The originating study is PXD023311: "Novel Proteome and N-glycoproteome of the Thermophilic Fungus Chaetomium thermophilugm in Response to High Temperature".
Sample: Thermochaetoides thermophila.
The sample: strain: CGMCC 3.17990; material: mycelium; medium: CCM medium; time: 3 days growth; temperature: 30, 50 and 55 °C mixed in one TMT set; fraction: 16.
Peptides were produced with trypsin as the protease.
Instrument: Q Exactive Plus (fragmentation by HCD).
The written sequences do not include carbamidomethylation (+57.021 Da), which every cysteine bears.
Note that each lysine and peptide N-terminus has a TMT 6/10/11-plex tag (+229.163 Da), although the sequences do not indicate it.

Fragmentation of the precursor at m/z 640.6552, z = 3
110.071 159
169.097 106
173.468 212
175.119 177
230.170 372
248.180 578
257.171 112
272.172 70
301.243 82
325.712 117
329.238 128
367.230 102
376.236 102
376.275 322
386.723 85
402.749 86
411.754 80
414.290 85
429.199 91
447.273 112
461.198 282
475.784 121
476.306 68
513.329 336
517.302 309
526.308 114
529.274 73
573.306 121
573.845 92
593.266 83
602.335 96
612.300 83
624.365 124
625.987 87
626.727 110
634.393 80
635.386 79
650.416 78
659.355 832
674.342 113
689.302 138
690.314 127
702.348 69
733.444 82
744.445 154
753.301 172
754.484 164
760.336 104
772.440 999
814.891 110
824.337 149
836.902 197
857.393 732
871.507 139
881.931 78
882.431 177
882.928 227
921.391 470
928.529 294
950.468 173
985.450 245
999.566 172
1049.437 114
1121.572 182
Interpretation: SVGEGLVGAPACGDVM(ox)R (high, 98%)
Mods: oxidation on M16; Chemical formula: C76[13C]4H135N22[15N]O27S2; Calculated mass: 1918.9444 Da; Matched intensity: 48%; Cleavages seen: 10 of 16; Species: Chaetomium thermophilum; Residues the ladder does not order: S1-E4, G13-M16
Ions assigned: b6 772.440 | b5 659.355 | y8-CH4SO 857.393 | y8 921.391 | cleaved tag 230.170 | b8 928.529 | y8^2 461.198 | y10-CH4SO 985.450 | y1 175.119 | y6 753.301 | b9 999.566 | a6 744.445 | y7 824.337 | b7 871.507 | y6-CH4SO 689.302 | y7-CH4SO 760.336 | b4 602.335 | y8-CH4SO^2 429.199 | y5 593.266 | y5-CH4SO 529.274